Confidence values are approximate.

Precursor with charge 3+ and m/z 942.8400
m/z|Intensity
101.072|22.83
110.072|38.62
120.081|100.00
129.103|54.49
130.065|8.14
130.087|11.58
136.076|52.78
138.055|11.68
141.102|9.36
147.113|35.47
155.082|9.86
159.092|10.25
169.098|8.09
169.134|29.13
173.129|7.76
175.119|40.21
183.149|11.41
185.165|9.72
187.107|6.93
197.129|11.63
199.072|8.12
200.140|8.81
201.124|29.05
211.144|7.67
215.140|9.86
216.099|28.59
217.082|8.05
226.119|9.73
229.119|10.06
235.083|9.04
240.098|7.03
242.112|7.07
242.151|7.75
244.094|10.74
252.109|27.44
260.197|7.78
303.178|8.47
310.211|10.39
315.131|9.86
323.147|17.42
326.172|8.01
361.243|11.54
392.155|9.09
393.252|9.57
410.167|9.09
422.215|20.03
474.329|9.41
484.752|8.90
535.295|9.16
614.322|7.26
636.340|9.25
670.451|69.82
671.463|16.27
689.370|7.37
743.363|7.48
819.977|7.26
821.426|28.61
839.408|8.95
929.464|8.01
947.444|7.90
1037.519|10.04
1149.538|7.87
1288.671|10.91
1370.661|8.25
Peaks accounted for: 147.113 = y1 | 260.197 = y2 | 361.243 = y3 | 474.329 = y4 | 670.451 = y6 | 252.109 = b2 | 323.147 = b3 | 422.215 = b4 | 535.295 = b5 | 636.340 = b6 | 821.426 = b8 | 484.752 = b9^2+ | 129.103 = y1-18 | 130.087 = y1-17 | 235.083 = b2-17 | 689.370 = b7-18 | 1037.519 = b10-18 | 169.098 = int SV-18 | 169.134 = int PV-28 | 173.129 = int VT-28 | 183.149 = int IP-28 | 187.107 = int SV | 197.129 = int PV | 199.072 = int TD-18 | 201.124 = int VT | 211.144 = int IP | 215.140 = int LT | 216.099 = int TN | 217.082 = int TD | 310.211 = int IPV | 101.072 = Imm-Q | 110.072 = Imm-H | 120.081 = Imm-F
Top candidate: NHAVLTANFSVTNLSQTDEIPVLTLK at M+1, 75%; or NHAVLTANFSVTN[Deamidated]LSQTDEIPVLTLK, 15%
Precursor neutral mass: 2825.498 Da (M+1 peak)

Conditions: Species: Homo sapiens. Experimental condition: strain: HUVEC (primary human umbilical vein endothelial cells); material: endothelial cells; treatment: interleukin 1-beta; extract: nuclear protein fraction; method: label-free DDA, Q Exactive. The protease used was trypsin. Fragmentation was done with HCD.